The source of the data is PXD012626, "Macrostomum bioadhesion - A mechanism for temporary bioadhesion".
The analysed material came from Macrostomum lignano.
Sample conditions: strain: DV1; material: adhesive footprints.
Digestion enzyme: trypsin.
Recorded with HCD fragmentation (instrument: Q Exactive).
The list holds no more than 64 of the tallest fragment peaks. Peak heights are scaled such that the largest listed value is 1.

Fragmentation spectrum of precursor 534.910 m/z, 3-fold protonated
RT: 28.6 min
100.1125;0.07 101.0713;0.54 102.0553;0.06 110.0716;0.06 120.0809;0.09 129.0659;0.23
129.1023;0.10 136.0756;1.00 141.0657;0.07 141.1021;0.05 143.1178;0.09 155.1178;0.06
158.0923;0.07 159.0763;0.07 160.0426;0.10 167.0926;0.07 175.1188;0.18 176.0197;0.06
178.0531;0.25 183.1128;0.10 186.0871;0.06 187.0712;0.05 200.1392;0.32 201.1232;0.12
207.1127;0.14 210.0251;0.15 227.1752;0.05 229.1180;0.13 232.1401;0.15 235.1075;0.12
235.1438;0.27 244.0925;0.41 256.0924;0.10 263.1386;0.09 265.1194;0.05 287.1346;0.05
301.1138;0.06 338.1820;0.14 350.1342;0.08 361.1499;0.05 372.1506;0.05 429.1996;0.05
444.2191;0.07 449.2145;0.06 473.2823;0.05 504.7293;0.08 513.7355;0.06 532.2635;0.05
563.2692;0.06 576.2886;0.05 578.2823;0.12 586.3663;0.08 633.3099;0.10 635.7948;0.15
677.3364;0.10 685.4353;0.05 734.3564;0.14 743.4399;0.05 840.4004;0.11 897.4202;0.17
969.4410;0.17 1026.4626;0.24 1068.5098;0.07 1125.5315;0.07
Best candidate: AGDAYVEYTTH[Carbamidomethyl]YR (prob. 90%)
Modified residues: carbamidomethylation on H11; Calculated monoisotopic mass: 1601.7110 Da; Bonds covered: 10 of 12; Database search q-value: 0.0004; Neutral mass: 1601.708 Da; Stretches of unproven order: A1-G2, A4-Y5
Annotation: 101.0713 = a2, 102.0553 = imm E, 110.0716 = imm H, 129.0659 = b2, 136.0756 = imm Y, 158.0923 = y1-NH3, 159.0763 = internal DA-CO, 175.1188 = y1, 187.0712 = internal DA, 201.1232 = internal VE-CO, 207.1127 = internal AY-CO, 229.1180 = internal VE, 235.1075 = internal AY, 235.1438 = internal YV-CO, 244.0925 = b3, 263.1386 = internal YV, 265.1194 = internal YT, 338.1820 = y2, 350.1342 = internal DAY, 449.2145 = y6++, 504.7293 = y7-H2O++, 513.7355 = y7++, 532.2635 = y3, 563.2692 = y8++, 633.3099 = y4, 635.7948 = y9-H2O++, 734.3564 = y5, 897.4202 = y6, 1026.4626 = y7, 1125.5315 = y8